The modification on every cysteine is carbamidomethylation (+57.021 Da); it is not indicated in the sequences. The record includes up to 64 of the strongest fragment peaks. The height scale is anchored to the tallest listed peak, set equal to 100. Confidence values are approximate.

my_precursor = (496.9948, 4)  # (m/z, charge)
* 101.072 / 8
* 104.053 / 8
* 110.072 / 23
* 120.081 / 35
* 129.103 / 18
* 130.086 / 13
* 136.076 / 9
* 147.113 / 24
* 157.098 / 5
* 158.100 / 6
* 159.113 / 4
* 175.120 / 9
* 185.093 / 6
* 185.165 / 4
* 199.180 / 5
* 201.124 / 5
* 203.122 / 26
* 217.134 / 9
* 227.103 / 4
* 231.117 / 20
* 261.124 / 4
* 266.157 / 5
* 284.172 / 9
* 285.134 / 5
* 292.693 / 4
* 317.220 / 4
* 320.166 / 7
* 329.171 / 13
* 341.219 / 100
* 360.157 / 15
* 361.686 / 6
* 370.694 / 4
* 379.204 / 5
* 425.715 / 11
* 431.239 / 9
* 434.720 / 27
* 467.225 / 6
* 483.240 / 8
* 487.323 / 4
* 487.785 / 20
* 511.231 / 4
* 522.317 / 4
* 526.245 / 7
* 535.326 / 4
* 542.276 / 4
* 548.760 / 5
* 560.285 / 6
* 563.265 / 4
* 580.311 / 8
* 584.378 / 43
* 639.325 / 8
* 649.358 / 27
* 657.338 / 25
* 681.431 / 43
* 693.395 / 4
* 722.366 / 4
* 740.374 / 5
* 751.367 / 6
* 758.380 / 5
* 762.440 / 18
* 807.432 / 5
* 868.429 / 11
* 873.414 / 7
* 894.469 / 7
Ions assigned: imm Q at 101.072, imm H at 110.072, imm F at 120.081, y1-H2O at 129.103, y1-NH3 at 130.086, y1 at 147.113, a2 at 157.098, b2 at 185.093, y2 at 284.172, b6^2+ at 320.166, y5^2+ at 329.171, internal PFD at 360.157, b7-H2O^2+ at 361.686, b7^2+ at 370.694, b8-H2O^2+ at 425.715, y3 at 431.239, b8^2+ at 434.720, b9^2+ at 483.240, internal PEFH at 511.231, b5 at 526.245, y4-H2O at 542.276, y4 at 560.285, b6 at 639.325, y5 at 657.338, b7-H2O at 722.366, b7 at 740.374, y6 at 758.380, b8 at 868.429, y7 at 873.414
Top hit: PSFGHLTQPFDTPEFHK, very strong
Formula: C93H129N23O26
Calculated monoisotopic mass: 1983.9479 Da
Explained intensity: 42%
Observed mass: 1983.950 Da

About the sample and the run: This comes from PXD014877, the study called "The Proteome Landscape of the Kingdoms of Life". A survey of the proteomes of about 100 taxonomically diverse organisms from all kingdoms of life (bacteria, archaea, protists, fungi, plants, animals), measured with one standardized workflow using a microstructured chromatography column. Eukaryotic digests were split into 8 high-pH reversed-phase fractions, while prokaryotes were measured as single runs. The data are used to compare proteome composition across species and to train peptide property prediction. Experimental condition: organism: Gallus gallus; fraction: high-pH fraction 7. Digestion protease: trypsin. Instrument: Q Exactive, HCD.